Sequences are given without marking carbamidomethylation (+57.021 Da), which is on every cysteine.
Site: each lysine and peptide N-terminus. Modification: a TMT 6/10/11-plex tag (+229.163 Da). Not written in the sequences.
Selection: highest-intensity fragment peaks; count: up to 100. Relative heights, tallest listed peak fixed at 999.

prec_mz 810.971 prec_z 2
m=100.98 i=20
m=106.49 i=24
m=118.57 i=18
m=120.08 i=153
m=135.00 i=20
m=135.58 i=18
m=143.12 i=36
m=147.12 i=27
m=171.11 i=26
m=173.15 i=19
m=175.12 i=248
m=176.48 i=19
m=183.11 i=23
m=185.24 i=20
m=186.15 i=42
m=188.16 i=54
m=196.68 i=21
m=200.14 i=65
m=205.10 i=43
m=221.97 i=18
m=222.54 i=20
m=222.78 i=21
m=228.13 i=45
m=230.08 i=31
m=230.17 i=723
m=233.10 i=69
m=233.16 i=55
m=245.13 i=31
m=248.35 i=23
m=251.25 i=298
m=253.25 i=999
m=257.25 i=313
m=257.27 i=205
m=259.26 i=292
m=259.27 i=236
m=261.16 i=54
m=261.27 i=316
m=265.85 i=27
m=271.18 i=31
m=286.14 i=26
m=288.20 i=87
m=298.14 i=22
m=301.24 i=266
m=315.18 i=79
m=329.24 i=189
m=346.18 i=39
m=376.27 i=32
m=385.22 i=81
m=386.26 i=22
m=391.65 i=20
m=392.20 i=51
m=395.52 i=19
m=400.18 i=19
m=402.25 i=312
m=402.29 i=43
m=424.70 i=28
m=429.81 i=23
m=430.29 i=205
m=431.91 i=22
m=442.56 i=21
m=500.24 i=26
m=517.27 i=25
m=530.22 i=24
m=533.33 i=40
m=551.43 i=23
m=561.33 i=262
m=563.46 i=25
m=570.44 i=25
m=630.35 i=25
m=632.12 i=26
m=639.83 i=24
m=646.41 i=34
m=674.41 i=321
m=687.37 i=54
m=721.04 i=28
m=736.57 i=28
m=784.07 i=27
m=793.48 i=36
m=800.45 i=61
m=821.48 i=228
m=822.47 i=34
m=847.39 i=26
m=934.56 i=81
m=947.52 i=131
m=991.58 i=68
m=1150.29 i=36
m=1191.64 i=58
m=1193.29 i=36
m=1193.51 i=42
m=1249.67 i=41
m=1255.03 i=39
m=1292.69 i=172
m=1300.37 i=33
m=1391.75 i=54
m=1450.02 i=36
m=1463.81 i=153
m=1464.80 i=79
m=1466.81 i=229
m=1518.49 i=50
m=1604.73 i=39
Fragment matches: [(120.08, "immonium F"), (175.12, "y_1+"), (230.17, "intact tag"), (271.18, "y_2-NH3+"), (286.14, "internal GLD"), (288.20, "y_2+"), (301.24, "a_1+"), (329.24, "b_1+"), (346.18, "internal TML"), (385.22, "y_3-NH3+"), (392.20, "internal MLF"), (400.18, "internal GLDN"), (402.25, "y_3+"), (402.29, "a_2+"), (430.29, "b_2+"), (500.24, "y_4-NH3+"), (517.27, "y_4+"), (533.33, "a_3+"), (561.33, "b_3+"), (630.35, "y_5+"), (646.41, "a_4+"), (674.41, "b_4+"), (687.37, "y_6+"), (793.48, "a_5+"), (800.45, "y_7+"), (821.48, "b_5+"), (934.56, "b_6+"), (947.52, "y_8+"), (991.58, "b_7+"), (1191.64, "y_10+"), (1292.69, "y_11+")]
Putative peptide: VTMLFLGLDNIR, confident, 99%
Modifications: only the fixed ones | Monoisotopic mass: 1619.9272 Da | Backbone bonds with an ion: 11 of 11 | Protein: Aspartate--tRNA ligase, cytoplasmic (MGAL_10B051379, A0A8B6CA44) | Position in protein: 376-387 | Taxon: Mytilus galloprovincialis | Order taken from the database: none

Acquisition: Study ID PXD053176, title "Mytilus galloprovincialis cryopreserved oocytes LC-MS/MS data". Taxon: Mytilus galloprovincialis. enzyme=trypsin. The measurements were made on LTQ Orbitrap Elite.